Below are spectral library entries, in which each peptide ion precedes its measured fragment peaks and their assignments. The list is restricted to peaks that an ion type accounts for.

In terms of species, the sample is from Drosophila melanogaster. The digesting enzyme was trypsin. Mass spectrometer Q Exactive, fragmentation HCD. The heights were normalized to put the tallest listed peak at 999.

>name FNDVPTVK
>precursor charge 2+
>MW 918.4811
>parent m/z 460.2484
120.08|999 "imm. F"
129.10|146 "y1-H2O"
130.09|81 "y1-NH3"
147.11|128 "y1"
246.18|96 "y2"
262.12|52 "b2"
426.27|60 "y4-H2O"
444.28|246 "y4"
END
Confidence in the match: very high, 98%

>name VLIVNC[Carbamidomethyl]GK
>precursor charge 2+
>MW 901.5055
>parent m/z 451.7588
129.10|472 "y1-H2O"
130.09|285 "y1-NH3"
147.11|421 "y1"
185.16|999 "a2"
187.11|90 "y2-NH3"
204.13|250 "y2"
213.16|465 "b2"
275.08|189 "int(NC[Carbamidomethyl])"
364.16|639 "y3"
461.18|222 "y4-NH3"
478.21|490 "y4"
577.28|393 "y5"
690.36|247 "y6"
END
Confidence in the match: very high, 99%